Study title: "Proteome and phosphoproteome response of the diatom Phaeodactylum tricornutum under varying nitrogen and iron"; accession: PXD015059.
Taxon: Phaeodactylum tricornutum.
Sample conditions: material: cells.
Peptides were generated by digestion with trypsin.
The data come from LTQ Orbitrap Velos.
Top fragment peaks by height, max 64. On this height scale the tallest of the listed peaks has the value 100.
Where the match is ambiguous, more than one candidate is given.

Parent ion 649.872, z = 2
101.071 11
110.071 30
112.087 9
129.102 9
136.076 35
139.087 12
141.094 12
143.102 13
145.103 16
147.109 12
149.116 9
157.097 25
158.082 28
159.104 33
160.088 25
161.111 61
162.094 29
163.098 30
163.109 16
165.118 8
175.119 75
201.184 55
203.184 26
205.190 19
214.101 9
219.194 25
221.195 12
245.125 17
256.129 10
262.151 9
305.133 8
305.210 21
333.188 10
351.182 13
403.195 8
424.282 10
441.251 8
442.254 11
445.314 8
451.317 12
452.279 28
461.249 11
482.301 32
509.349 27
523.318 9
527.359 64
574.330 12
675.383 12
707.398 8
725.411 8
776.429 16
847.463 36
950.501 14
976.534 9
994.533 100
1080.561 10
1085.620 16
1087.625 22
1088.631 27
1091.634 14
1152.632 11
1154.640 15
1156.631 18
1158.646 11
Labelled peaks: y1 175.119, y8 847.463, b1 452.279, intact tag 305.210, y2-NH3 245.125, y7 776.429, y5 574.330, y6 675.383, imm Q 101.071, y4 461.249, y3 333.188, a1 424.282, b2 523.318, imm R-NH3 112.087, y2 262.151, b4-H2O 707.398, b4 725.411
Ranked matches:
1. [iTRAQ8plex]-FATTLQASR - high, 99%
Modifications: an iTRAQ 8-plex tag on the N-terminus
Formula: C50[13C]7H95N16[15N]O17
Intensity explained: 23%
Backbone bonds with an ion: 8 of 8
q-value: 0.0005
Protein's organism: Phaeodactylum tricornutum
Observed mass: 1297.729 Da
Residues whose order the peaks leave open: none